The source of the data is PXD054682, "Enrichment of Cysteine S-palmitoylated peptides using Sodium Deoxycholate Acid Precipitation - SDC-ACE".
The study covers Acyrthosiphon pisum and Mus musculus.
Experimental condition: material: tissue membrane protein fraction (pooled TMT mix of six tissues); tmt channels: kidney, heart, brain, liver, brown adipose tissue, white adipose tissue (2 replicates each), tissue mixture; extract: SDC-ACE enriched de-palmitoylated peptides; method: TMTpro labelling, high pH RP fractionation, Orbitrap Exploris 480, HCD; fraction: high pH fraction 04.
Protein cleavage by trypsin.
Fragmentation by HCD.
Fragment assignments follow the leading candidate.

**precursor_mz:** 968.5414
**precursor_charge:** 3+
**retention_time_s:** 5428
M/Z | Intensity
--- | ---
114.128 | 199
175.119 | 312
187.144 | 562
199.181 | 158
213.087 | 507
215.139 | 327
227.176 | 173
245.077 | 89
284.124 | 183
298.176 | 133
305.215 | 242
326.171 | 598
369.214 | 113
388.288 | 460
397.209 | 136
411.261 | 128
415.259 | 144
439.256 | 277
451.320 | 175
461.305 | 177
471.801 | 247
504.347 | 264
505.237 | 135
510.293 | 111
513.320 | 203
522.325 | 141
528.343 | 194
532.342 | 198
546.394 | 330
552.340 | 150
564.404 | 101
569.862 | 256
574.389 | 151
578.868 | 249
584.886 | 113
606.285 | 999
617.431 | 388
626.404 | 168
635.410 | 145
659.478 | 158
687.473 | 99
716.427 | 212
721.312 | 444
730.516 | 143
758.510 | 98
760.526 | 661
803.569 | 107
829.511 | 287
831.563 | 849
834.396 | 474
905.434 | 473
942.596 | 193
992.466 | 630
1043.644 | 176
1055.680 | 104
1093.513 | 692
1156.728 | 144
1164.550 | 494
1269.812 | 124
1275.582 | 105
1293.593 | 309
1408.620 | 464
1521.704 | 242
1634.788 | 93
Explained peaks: {"y1": 175.119, "a2": 187.144, "int. IL-CO": 199.181, "int. PD": 213.087, "b2": 215.139, "int. IL": 227.176, "int. DE": 245.077, "int. APD": 284.124, "cleaved tag": 305.215, "int. PDI": 326.171, "int. APDI": 397.209, "int. PDII": 439.256, "int. K[+304.2071]A": 504.347, "y4": 505.237, "b7-H2O++": 513.320, "b7++": 522.325, "int. LK[+304.2071]": 546.394, "int. PDIIL": 552.340, "b8-H2O++": 569.862, "b8++": 578.868, "y5": 606.285, "int. LK[+304.2071]A": 617.431, "b9-H2O++": 626.404, "b9++": 635.410, "int. ILK[+304.2071]": 659.478, "int. K[+304.2071]APD": 716.427, "y6": 721.312, "int. ILK[+304.2071]A": 730.516, "b4": 760.526, "a5": 803.569, "b5": 831.563, "y7": 834.396, "y8": 905.434, "y9": 992.466, "b7": 1043.644, "y10": 1093.513, "b8": 1156.728, "y11": 1164.550, "b9": 1269.812, "y12-H2O": 1275.582, "y12": 1293.593, "y13": 1408.620, "y14": 1521.704, "y15": 1634.788}
Candidate peptides:
1. TILK[+304.2071]APDIILLDEATSALDTSNER	very likely, 90%
Molecular formula: C120[13C]7H216N30[15N]2O44; Monoisotopic mass: 2902.5824 Da; Precursor mass error: +6.9 ppm; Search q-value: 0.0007